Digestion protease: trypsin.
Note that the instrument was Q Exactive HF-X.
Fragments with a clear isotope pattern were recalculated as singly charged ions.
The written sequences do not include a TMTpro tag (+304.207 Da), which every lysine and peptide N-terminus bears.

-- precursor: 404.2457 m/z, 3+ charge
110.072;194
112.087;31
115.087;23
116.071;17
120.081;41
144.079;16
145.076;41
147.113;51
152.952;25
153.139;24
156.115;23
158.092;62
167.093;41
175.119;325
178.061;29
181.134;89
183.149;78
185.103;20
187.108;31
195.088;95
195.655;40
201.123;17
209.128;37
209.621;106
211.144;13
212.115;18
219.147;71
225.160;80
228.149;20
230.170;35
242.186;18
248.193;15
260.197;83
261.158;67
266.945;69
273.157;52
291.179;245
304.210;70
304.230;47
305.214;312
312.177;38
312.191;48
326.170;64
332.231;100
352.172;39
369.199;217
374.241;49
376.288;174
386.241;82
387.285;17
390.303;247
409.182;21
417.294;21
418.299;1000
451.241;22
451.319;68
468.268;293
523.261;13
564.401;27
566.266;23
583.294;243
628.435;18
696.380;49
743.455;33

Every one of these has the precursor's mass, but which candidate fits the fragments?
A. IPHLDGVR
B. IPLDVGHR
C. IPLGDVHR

Answer: B, IPLDVGHR. The number of matched b and y ions is 3 for A, 9 for B and 6 for C.

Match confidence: 99%
Annotation: b1 at 418.299, y1 at 175.119, tag ion at 305.214, y4 at 468.268, a1 at 390.303, y5 at 583.294, y3 at 369.199, imm. H at 110.072, internal-GH at 195.088, internal-PL-CO at 183.149, internal-PLD at 326.170, y1-NH3 at 158.092, y6 at 696.380, internal-GH-CO at 167.093, y3-NH3 at 352.172, y2 at 312.177, imm. R-NH3 at 112.087, y5-NH3 at 566.266, y4-NH3 at 451.241, internal-DVGH at 409.182, y3++ at 185.103, b3 at 628.435, internal-PL at 211.144